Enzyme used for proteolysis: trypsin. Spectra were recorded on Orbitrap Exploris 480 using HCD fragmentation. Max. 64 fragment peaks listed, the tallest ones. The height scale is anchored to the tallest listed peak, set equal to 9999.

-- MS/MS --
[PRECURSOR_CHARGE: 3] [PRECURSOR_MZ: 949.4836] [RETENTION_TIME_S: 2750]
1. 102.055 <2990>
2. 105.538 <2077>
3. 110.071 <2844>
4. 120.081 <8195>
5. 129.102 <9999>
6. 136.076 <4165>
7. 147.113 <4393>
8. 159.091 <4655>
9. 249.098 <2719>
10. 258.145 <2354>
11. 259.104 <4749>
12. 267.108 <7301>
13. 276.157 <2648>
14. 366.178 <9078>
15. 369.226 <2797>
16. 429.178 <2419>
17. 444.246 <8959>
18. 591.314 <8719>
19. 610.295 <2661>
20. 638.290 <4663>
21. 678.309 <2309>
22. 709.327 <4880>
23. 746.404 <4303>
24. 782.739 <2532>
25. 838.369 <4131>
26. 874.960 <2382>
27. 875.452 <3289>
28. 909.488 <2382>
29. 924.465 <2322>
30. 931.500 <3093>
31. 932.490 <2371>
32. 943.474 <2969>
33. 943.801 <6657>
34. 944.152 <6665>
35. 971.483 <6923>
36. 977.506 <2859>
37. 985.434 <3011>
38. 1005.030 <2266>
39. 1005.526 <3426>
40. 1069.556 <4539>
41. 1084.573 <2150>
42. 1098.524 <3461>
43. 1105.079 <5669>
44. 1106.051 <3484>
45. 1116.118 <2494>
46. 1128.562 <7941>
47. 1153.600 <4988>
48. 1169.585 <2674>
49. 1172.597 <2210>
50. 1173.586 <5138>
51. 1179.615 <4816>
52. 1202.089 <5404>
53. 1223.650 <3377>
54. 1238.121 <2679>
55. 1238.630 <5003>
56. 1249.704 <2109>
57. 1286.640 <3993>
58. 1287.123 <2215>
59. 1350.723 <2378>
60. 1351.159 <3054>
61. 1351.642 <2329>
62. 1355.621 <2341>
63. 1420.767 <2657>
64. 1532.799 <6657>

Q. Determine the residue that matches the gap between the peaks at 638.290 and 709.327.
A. For a gap of 71.037, the match is alanine (A), with residue mass 71.037.

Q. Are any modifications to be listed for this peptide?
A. No, none.

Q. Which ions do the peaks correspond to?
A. 147.113 [y1] | 276.157 [y2] | 444.246 [y4] | 591.314 [y5] | 1179.615 [y10] | 1420.767 [y13] | 746.404 [y14^2] | 874.960 [y17^2] | 931.500 [y18^2] | 1005.030 [y19^2] | 1069.556 [y20^2] | 1105.079 [y21^2] | 1173.586 [y22^2] | 1238.121 [y23^2] | 259.104 [b3] | 638.290 [b6] | 709.327 [b7] | 838.369 [b8] | 985.434 [b9] | 1098.524 [b10] | 1355.621 [b13] | 678.309 [b13^2] | 943.474 [b19^2] | 1128.562 [b22^2] | 1202.089 [b23^2] | 129.102 [y1-18] | 258.145 [y2-18] | 610.295 [a6] | 943.801 [prec-17^3] | 249.098 [int. EH-18] | 267.108 [int. EH] | 102.055 [immonium E] | 110.071 [immonium H] | 120.081 [immonium F] | 1005.526 [y19^2 isotope] | 1238.630 [y23^2 isotope]

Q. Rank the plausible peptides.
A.
1. SNGIEHAEFLAADAGAIFARVDFPAEK | fairly confident